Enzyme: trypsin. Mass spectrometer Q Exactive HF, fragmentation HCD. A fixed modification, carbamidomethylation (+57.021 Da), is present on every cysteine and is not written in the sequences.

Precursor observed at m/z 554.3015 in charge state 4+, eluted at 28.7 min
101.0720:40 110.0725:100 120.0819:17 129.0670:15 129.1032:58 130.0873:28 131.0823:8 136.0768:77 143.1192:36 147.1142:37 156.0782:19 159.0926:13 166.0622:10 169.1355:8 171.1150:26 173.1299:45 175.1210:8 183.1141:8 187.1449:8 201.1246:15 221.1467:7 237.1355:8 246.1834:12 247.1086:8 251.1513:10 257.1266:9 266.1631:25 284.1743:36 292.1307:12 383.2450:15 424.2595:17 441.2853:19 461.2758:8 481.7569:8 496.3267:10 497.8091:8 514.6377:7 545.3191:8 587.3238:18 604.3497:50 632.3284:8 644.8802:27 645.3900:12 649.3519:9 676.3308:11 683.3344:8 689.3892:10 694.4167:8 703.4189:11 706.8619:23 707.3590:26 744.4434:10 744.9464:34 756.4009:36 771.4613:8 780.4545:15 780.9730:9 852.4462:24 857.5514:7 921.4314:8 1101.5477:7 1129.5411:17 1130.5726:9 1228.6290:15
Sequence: KALQYVVDNDRDSLTIVHK
Probability: 0.99
Mods: none
Molecular formula: C97H160N28O31
Cleavages seen: 9 of 18
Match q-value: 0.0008
Annotated peaks:
101.0720 → imm. Q
110.0725 → imm. H
129.1032 → y1-H2O
130.0873 → y1-NH3
136.0768 → imm. Y
147.1142 → y1
173.1299 → internal-SL-CO
183.1141 → b2-NH3
201.1246 → internal-SL
221.1467 → b4(2+)
237.1355 → internal-VH
266.1631 → y2-H2O
284.1743 → y2
292.1307 → internal-QY
383.2450 → y3
424.2595 → b4-NH3
441.2853 → b4
496.3267 → y4
587.3238 → b5-NH3
604.3497 → b5
649.3519 → y11(2+)
703.4189 → b6
706.8619 → y12(2+)
707.3590 → y12(2+) iso1
756.4009 → y13(2+)